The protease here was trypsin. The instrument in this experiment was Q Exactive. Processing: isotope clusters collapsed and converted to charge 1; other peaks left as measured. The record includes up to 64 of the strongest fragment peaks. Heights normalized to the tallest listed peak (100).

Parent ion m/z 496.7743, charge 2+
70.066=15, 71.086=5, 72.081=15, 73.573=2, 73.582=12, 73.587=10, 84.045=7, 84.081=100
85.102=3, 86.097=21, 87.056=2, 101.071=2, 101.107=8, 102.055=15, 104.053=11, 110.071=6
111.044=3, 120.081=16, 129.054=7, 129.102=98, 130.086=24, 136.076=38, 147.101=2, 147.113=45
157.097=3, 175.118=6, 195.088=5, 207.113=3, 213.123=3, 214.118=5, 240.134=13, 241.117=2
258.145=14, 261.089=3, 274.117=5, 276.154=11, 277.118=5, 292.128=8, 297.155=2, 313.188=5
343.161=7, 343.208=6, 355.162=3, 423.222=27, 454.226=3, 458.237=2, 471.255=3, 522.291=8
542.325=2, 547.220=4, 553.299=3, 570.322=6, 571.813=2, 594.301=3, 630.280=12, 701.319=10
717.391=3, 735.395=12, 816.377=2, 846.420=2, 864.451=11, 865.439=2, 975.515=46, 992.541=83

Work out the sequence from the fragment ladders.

A neutral mass of 991.534 Da follows from the precursor at m/z 496.7743 with charge 2+.

y series (read from the C-terminus; start 19.018, water plus a proton):
y1 147.113: +128.095 = K
y2 276.154: +129.041 = E
y3 423.222: +147.068 = F
y4 522.291: +99.069 = V
y6 735.395: +213.104 = a gap that may be G + R, or N + V (this step gives no order)
y7 864.451: +129.056 = E
The whole peptide (MH+) lies 128.09 above the last y ion, matching K

b series | from N-terminus | start H+ (1.007):
b2 258.145: +257.138 = a gap that may be E + K, or R + T (this step gives no order)
b4 471.255: +213.110 = a gap that may be G + R, or N + V (this step gives no order)
b5 570.322: +99.067 = V
b6 717.391: +147.069 = F
What is left from the last b ion to MH+ less water: 257.14 = a gap that may be E + K, or R + T (this step gives no order)

Together the steps give KE[213.110 Da]VFEK, with each open stretch written as its mass.

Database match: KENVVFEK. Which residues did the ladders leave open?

NV weighs 213.111, for the gap of 213.110.
Peptide mass: 991.534 Da (calculated).

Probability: 99%
Explained peaks:
72.081,imm(V)
84.045,imm(E-H2O)
84.081,imm(K-NH3)
87.056,imm(N)
101.107,a1
102.055,imm(E)
120.081,imm(F)
129.102,y1-H2O
130.086,y1-NH3
147.113,y1
240.134,b2-H2O
241.117,b2-NH3
258.145,b2
276.154,y2
313.188,internal NVV
343.161,internal ENV
355.162,b3-NH3
423.222,y3
454.226,b4-NH3
471.255,b4
522.291,y4
542.325,a5
553.299,b5-NH3
570.322,b5
717.391,b6
735.395,y6
864.451,y7
992.541,parent